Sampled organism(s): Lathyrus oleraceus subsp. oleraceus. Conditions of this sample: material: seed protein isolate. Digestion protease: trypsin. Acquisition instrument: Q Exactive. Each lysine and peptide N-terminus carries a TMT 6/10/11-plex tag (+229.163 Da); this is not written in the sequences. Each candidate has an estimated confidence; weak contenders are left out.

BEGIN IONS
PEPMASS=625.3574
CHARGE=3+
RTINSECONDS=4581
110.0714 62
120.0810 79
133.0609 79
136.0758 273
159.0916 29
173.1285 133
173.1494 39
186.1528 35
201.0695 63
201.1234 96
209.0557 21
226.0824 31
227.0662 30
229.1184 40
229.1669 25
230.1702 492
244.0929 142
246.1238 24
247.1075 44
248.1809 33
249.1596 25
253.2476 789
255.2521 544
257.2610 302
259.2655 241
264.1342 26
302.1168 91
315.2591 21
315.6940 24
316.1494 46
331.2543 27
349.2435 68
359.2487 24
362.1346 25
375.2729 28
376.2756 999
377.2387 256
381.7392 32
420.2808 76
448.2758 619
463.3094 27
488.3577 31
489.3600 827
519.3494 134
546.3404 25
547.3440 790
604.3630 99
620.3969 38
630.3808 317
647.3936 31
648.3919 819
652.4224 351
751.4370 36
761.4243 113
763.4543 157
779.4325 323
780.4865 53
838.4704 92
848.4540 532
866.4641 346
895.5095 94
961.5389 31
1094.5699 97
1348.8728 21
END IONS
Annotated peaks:
imm. F: 120.0810
imm. Y: 136.0758
int VT-CO: 173.1285
int VT: 201.1234
int ID: 229.1184
whole tag: 230.1702
int DQ: 244.0929
int SID: 316.1494
a1: 349.2435
y1-NH3: 359.2487
y1: 376.2756
b1: 377.2387
a2: 420.2808
b2: 448.2758
y2: 489.3600
a3: 519.3494
b3: 547.3440
a4: 620.3969
b4-H2O: 630.3808
b4: 648.3919
y3: 652.4224
a5: 751.4370
b5-H2O: 761.4243
y4-NH3: 763.4543
b5: 779.4325
y4: 780.4865
a6: 838.4704
b6-H2O: 848.4540
b6: 866.4641
y5: 895.5095
b7-H2O: 961.5389
b8: 1094.5699
Assignment: FAVTMSIDQYIK - 0.99
Mods: only the fixed ones | Molecular formula: C81[13C]8H142N16[15N]2O23S | Calculated monoisotopic mass: 1873.0425 Da | Intensity explained: 74% | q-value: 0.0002 | Protein match: Lysine--tRNA ligase (KIW84_014071, A0A9D5GYN3) | Protein's organism: Pisum sativum | Precursor neutral mass: 1873.050 Da | Residues whose order the peaks leave open: none